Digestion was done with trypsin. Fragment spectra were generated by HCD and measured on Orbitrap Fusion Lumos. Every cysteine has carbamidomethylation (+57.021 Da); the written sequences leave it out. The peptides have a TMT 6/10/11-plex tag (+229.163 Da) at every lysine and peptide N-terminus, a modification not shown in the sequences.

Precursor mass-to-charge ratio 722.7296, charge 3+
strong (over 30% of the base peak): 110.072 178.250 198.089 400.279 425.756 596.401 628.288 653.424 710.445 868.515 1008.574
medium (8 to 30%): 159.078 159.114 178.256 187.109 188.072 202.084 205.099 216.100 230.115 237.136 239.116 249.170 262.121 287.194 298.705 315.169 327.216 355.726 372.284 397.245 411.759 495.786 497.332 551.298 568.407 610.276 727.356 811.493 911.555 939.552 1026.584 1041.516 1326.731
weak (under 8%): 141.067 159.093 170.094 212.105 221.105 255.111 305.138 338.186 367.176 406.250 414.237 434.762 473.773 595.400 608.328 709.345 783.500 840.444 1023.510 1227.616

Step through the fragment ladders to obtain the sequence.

Charge 3+ and m/z 722.7296 put the neutral mass of the precursor at 2165.167 Da.

y series from the C-terminal end, starting value H2O + H+ (19.018):
y1 205.099: +186.081 = W
y2 262.121: +57.022 = G
y ion 628.288: +366.167 = an unread stretch
y ion 727.356: +99.068 = V
y ion 840.444: +113.088 = L/I
y ion 1041.516: +201.072 = perhaps N + S (order unknown)
y ion 1227.616: +186.100 = perhaps S + V (order unknown)
Whole peptide (MH+) minus the last y ion: 938.56 = an unread stretch

The b series goes from the N-terminus, and its starting value is a proton (1.007):
b1 287.194: +286.187 = G with the terminal +229.16
b2 400.279: +113.085 = L/I
b3 497.332: +97.053 = P
b4 596.401: +99.069 = V
b5 653.424: +57.023 = G
b6 710.445: +57.021 = G
b7 811.493: +101.048 = T
b8 868.515: +57.022 = G
b9 939.552: +71.037 = A
b10 1026.584: +87.032 = S
b ion 1326.731: +300.147 = an unread stretch

b 1026.584 plus y 1041.516 differs from the neutral mass plus two protons by 99.08 = V

From these steps alone: GLPVGGTGASV[201.072]LV[366.167]GW. Mass does not tell L from I, so L stands for either.

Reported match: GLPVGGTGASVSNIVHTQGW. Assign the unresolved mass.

Gap 201.072 -> SN (201.075)
Gap 366.167 -> HTQ (366.165)
The peptide's calculated mass is 2165.143 Da.

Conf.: secure
Fragment matches:
immonium H: 110.072
internal GT-H2O: 141.067
internal GT: 159.078
immonium W: 159.093
internal SV-CO: 159.114
internal SV: 187.109
internal GGT-H2O: 198.089
internal SN: 202.084
y1: 205.099
internal TQ-H2O: 212.105
internal GGT: 216.100
internal HT-H2O: 221.105
internal TQ: 230.115
internal VH: 237.136
internal HT: 239.116
y2: 262.121
b1: 287.194
internal SNI: 315.169
internal VHT: 338.186
internal HTQ: 367.176
a2: 372.284
b2: 400.279
internal VSNI: 414.237
b3: 497.332
a4: 568.407
b4: 596.401
y5-H2O: 610.276
y5: 628.288
b5: 653.424
y6-H2O: 709.345
b6: 710.445
y6: 727.356
a7: 783.500
b7: 811.493
y7: 840.444
b8: 868.515
a9: 911.555
b9: 939.552
b10-H2O: 1008.574
y9-H2O: 1023.510
b10: 1026.584
y9: 1041.516
y11: 1227.616
b13: 1326.731